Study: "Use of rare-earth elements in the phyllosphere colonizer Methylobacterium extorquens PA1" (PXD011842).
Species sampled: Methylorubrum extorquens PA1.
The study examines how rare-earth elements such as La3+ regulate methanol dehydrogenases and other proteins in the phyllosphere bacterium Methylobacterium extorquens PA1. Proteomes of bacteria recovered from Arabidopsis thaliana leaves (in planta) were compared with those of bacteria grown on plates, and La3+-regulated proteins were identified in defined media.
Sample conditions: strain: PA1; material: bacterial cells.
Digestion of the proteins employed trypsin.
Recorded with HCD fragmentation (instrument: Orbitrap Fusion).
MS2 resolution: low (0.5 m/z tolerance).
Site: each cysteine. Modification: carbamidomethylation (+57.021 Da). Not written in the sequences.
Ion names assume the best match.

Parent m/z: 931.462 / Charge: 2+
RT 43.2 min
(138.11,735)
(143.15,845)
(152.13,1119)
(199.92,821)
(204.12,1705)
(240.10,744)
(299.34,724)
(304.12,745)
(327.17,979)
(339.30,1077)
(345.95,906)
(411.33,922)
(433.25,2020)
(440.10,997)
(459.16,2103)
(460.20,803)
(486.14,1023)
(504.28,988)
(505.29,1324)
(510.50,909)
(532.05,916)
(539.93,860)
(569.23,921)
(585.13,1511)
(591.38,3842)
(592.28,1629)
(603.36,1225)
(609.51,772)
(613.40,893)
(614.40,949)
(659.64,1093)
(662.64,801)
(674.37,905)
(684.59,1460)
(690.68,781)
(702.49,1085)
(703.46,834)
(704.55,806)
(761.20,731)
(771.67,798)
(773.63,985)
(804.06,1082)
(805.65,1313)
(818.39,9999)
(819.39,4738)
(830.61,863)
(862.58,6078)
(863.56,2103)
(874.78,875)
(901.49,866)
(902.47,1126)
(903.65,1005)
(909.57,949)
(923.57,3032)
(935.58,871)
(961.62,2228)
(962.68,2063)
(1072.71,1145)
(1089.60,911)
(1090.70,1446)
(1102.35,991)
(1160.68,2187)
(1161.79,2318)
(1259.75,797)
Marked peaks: a2 = 143.15, b3-H2O = 240.10, y4 = 433.25, y5 = 504.28, y6 = 591.38, y6 13C = 592.28, b6 = 603.36, a7 = 674.37, b7 = 702.49, y8 = 805.65, y9 = 862.58, y9 13C = 863.56, b9 = 901.49, y10 = 961.62, y11 = 1089.60, y12 = 1160.68, y13 = 1259.75
Top hit: VASSEEVAQVGTISANGDK
Conf.: 99%
Chemical formula: C76H128N22O32 | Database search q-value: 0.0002 | Measured neutral mass: 1860.909 Da | Residues the ladder does not order: V1-E6, T12-I13, N16-K19